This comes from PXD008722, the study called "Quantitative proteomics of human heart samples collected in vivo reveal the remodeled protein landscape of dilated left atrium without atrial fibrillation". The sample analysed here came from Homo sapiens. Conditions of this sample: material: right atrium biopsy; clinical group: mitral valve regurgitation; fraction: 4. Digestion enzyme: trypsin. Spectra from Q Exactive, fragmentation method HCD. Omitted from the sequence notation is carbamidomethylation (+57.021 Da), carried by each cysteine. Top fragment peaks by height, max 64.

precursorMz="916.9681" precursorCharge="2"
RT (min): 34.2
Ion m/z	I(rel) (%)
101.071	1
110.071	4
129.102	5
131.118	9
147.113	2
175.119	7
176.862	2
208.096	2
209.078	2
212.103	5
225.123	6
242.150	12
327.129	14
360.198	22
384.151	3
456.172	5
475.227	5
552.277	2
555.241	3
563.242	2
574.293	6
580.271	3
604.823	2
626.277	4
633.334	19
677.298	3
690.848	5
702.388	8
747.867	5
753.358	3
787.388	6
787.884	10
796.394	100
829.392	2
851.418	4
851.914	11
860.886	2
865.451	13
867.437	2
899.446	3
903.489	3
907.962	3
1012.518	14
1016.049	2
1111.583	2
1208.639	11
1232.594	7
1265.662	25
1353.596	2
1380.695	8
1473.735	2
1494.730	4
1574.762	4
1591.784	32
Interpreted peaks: 175.119 = y(1), 360.198 = y(3), 475.227 = y(4), 574.293 = y(5), 702.388 = y(6), 865.451 = y(7), 1012.518 = y(8), 1111.583 = y(9), 1208.639 = y(10), 604.823 = y(10) 2+, 1265.662 = y(11), 633.334 = y(11) 2+, 1380.695 = y(12), 690.848 = y(12) 2+, 1494.730 = y(13), 747.867 = y(13) 2+, 1591.784 = y(14), 796.394 = y(14) 2+, 242.150 = b(2), 1473.735 = b(13), 1574.762 = y(14)-NH3, 787.388 = y(14)-H2O 2+, 787.884 = y(14)-NH3 2+, 851.418 = y(15)-H2O 2+, 851.914 = y(15)-NH3 2+, 225.123 = b(2)-NH3, 907.962 = p-H2O 2+, 212.103 = int PN, 327.129 = int PND, 384.151 = int PNDG, 580.271 = int PNDGPV, 101.071 = Imm-Q
Candidate peptides: {"IQPNDGPVFYKVDGQR": "confident"}
PTMs: none
Molecular formula: C82H125N23O25
Calculated monoisotopic mass: 1831.9217 Da
Mass error: -0.0 ppm
Cleavages seen: 13 of 15
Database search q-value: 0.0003
Source protein: CB1 cannabinoid receptor-interacting protein 1 (CNRIP1, Q96F85)
Neutral mass: 1831.922 Da